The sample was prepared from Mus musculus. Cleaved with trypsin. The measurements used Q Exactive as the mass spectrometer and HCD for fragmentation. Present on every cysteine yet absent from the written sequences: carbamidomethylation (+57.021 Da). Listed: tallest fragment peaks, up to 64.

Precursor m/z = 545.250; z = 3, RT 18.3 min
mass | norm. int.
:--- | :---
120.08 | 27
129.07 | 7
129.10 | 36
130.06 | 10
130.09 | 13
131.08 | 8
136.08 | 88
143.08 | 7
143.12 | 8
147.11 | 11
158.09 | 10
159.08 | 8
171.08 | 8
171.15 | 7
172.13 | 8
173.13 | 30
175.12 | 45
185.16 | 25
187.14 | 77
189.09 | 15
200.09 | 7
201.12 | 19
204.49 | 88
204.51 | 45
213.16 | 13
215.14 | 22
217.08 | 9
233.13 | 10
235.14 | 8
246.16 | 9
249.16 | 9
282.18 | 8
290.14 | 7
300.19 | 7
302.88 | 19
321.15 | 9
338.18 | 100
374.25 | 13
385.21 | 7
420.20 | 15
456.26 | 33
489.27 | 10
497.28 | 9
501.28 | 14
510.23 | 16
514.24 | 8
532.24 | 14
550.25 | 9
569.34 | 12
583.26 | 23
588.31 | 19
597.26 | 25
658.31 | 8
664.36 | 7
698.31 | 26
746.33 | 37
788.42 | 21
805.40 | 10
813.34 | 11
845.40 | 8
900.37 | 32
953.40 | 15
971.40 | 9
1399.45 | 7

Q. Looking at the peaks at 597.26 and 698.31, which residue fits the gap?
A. Observed 101.05, residue mass 101.05, matched to threonine (T).

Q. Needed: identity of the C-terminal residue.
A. R (arginine).

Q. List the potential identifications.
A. TLSTM(+15.99)IASDTSGDYR, probability 0.99

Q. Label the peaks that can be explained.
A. 131.08 = internal AS-CO | 136.08 = imm. Y | 158.09 = y1-NH3 | 159.08 = internal AS | 171.08 = internal ST-H2O | 173.13 = internal LS-CO | 175.12 = y1 | 187.14 = a2 | 189.09 = internal ST | 201.12 = internal LS | 215.14 = b2 | 217.08 = internal DT | 321.15 = y2-NH3 | 338.18 = y2 | 385.21 = b4-H2O | 510.23 = y4 | 532.24 = b5-H2O | 550.25 = b5 | 597.26 = y5 | 698.31 = y6 | 813.34 = y7 | 900.37 = y8 | 953.40 = y9-H2O | 971.40 = y9

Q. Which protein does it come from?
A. Annexin A7 (Anxa7, Q07076), residues 440 to 454.

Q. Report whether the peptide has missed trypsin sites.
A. No, none.